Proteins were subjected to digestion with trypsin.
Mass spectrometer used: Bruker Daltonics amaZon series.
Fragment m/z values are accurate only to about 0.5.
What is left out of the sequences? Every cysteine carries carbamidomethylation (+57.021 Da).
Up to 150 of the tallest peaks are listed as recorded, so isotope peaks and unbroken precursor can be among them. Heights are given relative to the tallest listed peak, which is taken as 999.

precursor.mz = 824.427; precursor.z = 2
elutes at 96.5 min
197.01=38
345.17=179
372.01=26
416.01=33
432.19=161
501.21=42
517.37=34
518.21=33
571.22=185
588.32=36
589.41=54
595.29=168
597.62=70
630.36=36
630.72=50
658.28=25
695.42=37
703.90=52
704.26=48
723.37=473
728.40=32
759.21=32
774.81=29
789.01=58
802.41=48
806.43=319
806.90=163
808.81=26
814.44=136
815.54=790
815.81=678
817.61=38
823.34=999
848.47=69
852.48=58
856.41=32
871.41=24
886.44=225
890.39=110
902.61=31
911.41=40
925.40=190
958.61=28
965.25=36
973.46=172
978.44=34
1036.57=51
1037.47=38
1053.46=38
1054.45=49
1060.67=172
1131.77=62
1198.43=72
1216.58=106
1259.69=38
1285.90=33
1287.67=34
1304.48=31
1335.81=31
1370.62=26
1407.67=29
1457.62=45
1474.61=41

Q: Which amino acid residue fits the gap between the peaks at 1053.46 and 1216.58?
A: A gap of 163.12 fits tyrosine (Y), residue mass 163.06.

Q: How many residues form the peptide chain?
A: 15 amino acid residues.

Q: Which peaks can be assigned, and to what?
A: 345.17 -> y3+, 432.19 -> y4+, 595.29 -> y5+, 723.37 -> y7+, 886.44 -> y8+, 973.46 -> y9+, 1060.67 -> y10+, 1259.69 -> y12+, 630.36 -> y12++, 703.90 -> y13++, 517.37 -> b4+, 588.32 -> b5+, 925.40 -> b8+, 1053.46 -> b10+, 1216.58 -> b11+, 571.22 -> b5-NH3+, 658.28 -> b6-NH3+, 1036.57 -> b10-NH3+, 1198.43 -> b11-H2O+, 815.54 -> prec-H2O++, 1037.47 -> b10-NH3+ isotope

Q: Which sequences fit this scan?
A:
  QIFQASSYGAYSGIR (99%)